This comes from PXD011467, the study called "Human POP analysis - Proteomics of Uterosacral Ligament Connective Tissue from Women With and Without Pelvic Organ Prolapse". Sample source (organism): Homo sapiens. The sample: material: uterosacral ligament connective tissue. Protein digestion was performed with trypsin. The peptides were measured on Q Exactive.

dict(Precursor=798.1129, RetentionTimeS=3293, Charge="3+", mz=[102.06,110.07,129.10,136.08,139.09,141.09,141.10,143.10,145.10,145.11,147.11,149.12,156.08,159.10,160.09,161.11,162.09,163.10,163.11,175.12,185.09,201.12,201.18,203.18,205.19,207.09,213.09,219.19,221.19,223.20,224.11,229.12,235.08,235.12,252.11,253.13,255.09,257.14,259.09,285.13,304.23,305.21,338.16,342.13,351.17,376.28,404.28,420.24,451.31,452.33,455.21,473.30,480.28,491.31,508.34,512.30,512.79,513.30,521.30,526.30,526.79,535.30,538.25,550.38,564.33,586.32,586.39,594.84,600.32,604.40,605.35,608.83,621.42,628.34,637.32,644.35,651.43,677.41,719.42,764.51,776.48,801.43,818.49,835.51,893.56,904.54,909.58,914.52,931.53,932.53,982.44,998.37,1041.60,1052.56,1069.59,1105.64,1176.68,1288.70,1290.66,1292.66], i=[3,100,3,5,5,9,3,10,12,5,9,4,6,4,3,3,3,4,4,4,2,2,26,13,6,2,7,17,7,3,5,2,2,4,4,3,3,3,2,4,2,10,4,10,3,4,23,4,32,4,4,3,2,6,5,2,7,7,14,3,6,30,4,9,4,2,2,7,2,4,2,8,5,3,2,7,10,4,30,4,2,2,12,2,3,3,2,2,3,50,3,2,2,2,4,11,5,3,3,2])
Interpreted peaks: y1 +K(+304.21) 451.31, y2 +V 550.38, y3 +T 651.43, y4 +L 764.51, y5 +E 893.56, y7 +PD 1105.64, y8 +A 1176.68, b1 +(+304.21)-V 404.28, b2 +S 491.31, b3 +L 604.40, b4 +D 719.42, b5 +V 818.49, b6 +N 932.53, b7 +H 1069.59, b7++ 535.30, b8++ +F 608.83, b9++ +A 644.35, b2-H2O 473.30, b3-H2O 586.39, b6-H2O 914.52, b7-NH3 1052.56, b7-H2O++ 526.30, b7-NH3++ 526.79, b8-NH3++ 600.32, a1 376.28, a6 904.54, a7 1041.60, internal PD-CO 185.09, internal SL 201.12, internal PD 213.09, internal NH-CO 224.11, internal LD 229.12, internal NH 252.11, internal HF-CO 257.14, internal HF 285.13, internal PDE 342.13, internal VNH 351.17, internal PDEL 455.21, immonium E 102.06, immonium H 110.07
Sequence: (+304.21)-VSLDVNHFAPDELTVK(+304.21) (confident, 99%)
PTMs: an iTRAQ 8-plex tag on the N-terminus and an iTRAQ 8-plex tag on K16
Elemental formula: C94[13C]14H174N26[15N]2O32
Calculated monoisotopic mass: 2391.3259 Da
Cleavages seen: 14 of 15
Source protein: Heat shock protein beta-1 (HSPB1, P04792)
Residues: 97-112
Precursor neutral mass: 2391.317 Da